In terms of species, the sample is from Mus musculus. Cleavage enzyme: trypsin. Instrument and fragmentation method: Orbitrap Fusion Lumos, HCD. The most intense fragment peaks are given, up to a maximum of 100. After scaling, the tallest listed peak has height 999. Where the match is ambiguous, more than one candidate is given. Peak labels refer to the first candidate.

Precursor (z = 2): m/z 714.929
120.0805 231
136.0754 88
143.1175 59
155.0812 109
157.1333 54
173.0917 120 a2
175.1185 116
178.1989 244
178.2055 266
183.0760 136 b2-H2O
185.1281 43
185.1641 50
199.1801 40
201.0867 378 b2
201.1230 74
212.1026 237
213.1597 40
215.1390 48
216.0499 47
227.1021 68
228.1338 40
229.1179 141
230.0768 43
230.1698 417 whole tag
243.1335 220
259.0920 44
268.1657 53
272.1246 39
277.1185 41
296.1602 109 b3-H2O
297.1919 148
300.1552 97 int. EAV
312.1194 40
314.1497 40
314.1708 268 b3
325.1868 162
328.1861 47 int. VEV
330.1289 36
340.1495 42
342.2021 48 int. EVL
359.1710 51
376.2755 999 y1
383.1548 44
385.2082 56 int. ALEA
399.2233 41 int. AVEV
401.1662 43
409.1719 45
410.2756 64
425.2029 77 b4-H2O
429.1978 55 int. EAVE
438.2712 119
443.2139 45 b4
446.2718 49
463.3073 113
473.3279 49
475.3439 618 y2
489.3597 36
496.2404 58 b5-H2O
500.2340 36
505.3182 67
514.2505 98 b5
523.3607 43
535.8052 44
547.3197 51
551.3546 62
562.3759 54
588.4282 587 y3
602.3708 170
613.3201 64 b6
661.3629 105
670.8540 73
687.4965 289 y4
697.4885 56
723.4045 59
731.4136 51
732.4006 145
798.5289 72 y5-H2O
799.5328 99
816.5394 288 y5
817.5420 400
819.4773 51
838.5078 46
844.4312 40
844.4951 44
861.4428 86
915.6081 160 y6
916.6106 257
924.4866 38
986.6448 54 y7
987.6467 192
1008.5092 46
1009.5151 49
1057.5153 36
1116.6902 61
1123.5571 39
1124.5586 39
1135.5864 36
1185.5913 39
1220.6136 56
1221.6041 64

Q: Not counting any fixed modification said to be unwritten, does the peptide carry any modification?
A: Yes, as follows: a TMT 6/10/11-plex tag on K11.

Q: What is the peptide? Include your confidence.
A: EALEAVEVLVK[+229.1629] (prob. 0.99)

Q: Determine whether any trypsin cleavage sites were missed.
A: No, none.

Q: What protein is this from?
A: Cytoskeleton-associated protein 5 (Ckap5, A2AGT5), residues 298 to 308.

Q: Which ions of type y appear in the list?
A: y1, y2, y3, y4, y5, y6 and y7.

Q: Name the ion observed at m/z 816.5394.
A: Ion y5 is the peak at m/z 816.5394: the last 5 residues (EVLVK), charge 1+.